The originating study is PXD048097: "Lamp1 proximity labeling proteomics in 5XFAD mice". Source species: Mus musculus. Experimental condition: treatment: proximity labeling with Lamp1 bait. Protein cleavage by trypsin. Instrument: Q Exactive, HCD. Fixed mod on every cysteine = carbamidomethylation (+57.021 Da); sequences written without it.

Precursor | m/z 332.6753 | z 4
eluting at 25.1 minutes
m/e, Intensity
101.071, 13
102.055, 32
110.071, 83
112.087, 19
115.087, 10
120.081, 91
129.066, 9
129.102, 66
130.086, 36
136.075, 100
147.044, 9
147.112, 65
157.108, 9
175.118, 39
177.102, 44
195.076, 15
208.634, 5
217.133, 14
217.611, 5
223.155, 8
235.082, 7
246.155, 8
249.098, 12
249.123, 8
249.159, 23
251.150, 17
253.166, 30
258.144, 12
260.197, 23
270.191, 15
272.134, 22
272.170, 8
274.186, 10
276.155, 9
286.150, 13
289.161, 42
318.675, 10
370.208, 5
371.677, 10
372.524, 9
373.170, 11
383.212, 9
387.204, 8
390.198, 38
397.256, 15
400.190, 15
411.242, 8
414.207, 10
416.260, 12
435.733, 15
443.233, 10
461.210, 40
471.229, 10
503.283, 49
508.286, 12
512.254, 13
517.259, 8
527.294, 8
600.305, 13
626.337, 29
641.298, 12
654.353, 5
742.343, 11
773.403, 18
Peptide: LREQM(+15.99)EQHLK
How sure: 99%
Alternatives: none
PTMs: oxidation on M5
Elemental formula: C55H94N18O18S
Monoisotopic mass: 1326.6714 Da
Error: +0.5 ppm
Backbone bonds with an ion: 6 of 9
Source protein: Medium-chain acyl-CoA ligase ACSF2, mitochondrial (Acsf2, Q8VCW8)
Protein positions: 605-614
Organism: Mus musculus
Precursor neutral mass: 1326.672 Da
Explained peaks:
110.07,H immonium
129.10,y1-H2O
147.11,y1
130.09,y1-NH3
102.06,E immonium
253.17,b2-NH3
260.20,y2
112.09,R-NH3 immonium
397.26,y3
270.19,b2
101.07,Q immonium
508.29,y4-NH3
443.23,prec+++
318.68,y5-H2O++
414.21,REQ internal
527.29,b4
654.35,y5